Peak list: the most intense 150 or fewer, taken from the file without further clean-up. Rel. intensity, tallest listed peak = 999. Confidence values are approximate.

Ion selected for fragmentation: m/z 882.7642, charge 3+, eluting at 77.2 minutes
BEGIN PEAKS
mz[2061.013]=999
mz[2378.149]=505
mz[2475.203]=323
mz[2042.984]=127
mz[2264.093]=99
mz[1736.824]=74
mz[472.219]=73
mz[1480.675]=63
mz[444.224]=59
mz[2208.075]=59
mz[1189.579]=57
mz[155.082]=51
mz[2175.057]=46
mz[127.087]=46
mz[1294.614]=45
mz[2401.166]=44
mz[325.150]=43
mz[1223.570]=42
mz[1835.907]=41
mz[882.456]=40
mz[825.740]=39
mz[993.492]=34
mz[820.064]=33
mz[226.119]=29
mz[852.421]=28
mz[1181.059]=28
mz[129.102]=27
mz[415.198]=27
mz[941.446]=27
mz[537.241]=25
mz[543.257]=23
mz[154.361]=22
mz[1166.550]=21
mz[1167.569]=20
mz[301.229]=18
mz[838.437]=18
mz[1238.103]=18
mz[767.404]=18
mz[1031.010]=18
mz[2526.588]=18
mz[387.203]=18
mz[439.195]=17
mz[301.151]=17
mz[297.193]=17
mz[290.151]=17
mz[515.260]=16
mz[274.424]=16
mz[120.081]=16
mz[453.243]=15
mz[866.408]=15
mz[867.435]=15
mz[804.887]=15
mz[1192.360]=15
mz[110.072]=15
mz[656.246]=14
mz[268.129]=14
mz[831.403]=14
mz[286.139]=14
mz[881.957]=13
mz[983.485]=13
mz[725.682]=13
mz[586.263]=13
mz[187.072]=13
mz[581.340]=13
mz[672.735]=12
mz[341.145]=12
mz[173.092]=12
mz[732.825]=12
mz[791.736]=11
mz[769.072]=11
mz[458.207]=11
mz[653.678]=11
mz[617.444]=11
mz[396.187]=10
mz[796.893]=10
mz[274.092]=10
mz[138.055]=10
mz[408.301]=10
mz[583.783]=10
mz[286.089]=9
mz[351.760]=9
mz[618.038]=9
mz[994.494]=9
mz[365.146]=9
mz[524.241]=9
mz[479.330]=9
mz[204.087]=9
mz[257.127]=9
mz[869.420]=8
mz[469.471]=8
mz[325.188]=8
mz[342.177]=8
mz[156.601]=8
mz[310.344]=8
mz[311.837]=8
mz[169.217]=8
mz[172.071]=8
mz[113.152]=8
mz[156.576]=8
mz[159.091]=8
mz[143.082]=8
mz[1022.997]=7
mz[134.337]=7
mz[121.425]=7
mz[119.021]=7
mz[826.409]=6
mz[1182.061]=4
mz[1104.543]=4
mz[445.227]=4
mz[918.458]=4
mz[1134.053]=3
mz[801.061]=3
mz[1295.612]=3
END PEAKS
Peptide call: DIGWNPVEGERYLDFLRFAVFC
Probability: 0.90
Could also be: none
PTMs: none
Monoisotopic mass: 2645.2737 Da
Mass error: -1.1 ppm
Backbone bonds with an ion: 6 of 21
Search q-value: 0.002
Source protein: Ryanodine receptor 2 (RYR2, Q92736)
Organism: Homo sapiens
Neutral mass: 2645.271 Da
Matched peaks: 2061.013 is b17, 2378.149 is b20, 2042.984 is b17-18, 472.219 is b4, 444.224 is a4, 2208.075 is b18, 1189.579 is b20^2, 2175.057 is y18, 2401.166 is y20-17, 1181.059 is y19^2, 838.437 is y7-17, 1031.010 is b17^2, 439.195 is y4, 120.081 is F immonium, 268.129 is b3-18, 831.403 is y13-17^2, 286.139 is b3, 586.263 is b5, 187.072 is internal-EG, 159.091 is W immonium, 1104.543 is b18^2, 445.227 is a4 iso1

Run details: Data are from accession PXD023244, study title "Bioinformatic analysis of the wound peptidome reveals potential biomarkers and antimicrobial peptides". Organism: Homo sapiens. The sample: material: wound fluid; method: Q Exactive HF-X, label free, data-dependent acquisition. The peptides went into the measurement without being digested by a protease.